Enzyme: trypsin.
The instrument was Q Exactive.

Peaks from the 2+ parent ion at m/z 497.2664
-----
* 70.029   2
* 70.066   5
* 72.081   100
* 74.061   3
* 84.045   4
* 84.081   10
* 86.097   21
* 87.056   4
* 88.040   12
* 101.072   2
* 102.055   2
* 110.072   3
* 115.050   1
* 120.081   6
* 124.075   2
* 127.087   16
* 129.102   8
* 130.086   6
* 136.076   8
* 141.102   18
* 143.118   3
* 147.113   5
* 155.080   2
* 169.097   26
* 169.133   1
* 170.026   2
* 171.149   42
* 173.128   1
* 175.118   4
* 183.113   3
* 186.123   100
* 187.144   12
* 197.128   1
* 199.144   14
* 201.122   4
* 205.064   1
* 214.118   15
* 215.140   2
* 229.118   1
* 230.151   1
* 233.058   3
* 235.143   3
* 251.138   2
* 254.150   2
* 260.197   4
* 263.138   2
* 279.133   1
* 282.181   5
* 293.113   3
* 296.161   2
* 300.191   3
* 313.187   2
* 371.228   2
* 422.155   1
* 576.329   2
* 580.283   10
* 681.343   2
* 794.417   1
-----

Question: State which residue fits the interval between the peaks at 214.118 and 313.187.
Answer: The match is valine (V): gap 99.069, residue mass 99.068.

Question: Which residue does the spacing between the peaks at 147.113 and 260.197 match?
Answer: The spacing of 113.084 matches leucine or isoleucine (L/I), whose residue mass is 113.084.

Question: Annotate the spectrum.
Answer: 147.113: y(1) +K, 260.197: y(2) +I, 681.343: y(5) +YEE, 214.118: b(2) +NV, 313.187: b(3) +V, 129.102: y(1)-18, 130.086: y(1)-17, 371.228: y(3)-18, 296.161: b(3)-17, 87.056: a(1), 186.123: a(2), 171.149: int(VV-28), 199.144: int(VV), 235.143: int(VY-28), 263.138: int(VY), 293.113: int(YE), 422.155: int(YEE), 72.081: Imm-V, 84.045: Imm-E-18, 84.081: Imm-K-17, 86.097: Imm-L/I, 102.055: Imm-E, 136.076: Imm-Y

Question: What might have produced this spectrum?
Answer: NVVYEEIK
P(correct): 95%

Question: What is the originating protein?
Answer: Insulinase family protein (BG04_1060, A0A0B6ABT3), residues 121 to 128.

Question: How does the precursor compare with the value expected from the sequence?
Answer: theoretical_mz=497.2662; error=+0.4 ppm.

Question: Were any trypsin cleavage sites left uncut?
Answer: Count: 0.